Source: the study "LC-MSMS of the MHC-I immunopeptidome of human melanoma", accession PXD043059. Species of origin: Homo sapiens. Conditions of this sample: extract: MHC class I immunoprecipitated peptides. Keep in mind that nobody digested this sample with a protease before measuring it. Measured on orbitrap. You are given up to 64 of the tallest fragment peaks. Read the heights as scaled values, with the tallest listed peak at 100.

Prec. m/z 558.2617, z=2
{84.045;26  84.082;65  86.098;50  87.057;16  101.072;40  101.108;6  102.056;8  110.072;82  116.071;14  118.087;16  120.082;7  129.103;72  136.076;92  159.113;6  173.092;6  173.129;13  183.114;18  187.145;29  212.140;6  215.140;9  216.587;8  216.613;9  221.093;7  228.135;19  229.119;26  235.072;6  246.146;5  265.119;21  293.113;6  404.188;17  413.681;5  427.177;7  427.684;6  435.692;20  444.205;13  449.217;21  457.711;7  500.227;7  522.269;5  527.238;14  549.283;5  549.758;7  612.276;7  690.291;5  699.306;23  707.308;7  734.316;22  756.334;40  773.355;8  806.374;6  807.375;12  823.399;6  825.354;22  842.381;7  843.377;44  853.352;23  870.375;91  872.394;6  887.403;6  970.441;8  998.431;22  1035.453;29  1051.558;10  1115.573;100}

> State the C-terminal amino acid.
The residue is valine (V).

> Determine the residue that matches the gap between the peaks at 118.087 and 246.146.
With a residue mass of 128.059, glutamine (Q) matches the gap of 128.059.

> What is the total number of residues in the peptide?
9 residues in total.

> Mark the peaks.
118.087 = y1 +V | 246.146 = y2 +Q | 823.399 = y7 | 293.113 = b2 +YE | 449.217 = b3 +R | 612.276 = b4 +Y | 699.306 = b5 +S | 756.334 = b6 +G | 870.375 = b7 +N | 435.692 = b7++ | 998.431 = b8 +Q | 228.135 = y2-H2O | 229.119 = y2-NH3 | 806.374 = y7-NH3 | 853.352 = b7-NH3 | 427.177 = b7-NH3++ | 265.119 = a2 | 842.381 = a7 | 970.441 = a8 | 84.045 = E-H2O immonium | 87.057 = N immonium | 101.072 = Q immonium | 102.056 = E immonium | 136.076 = Y immonium

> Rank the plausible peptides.
YERYSGNQV (0.99)

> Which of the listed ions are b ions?
b2, b3, b4, b5, b6, b7 and b8.

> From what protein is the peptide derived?
Rap guanine nucleotide exchange factor 6 (RAPGEF6, Q8TEU7), residues 55 to 63.

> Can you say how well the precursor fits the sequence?
Calculated m/z: 558.2594; error: +4.0 ppm.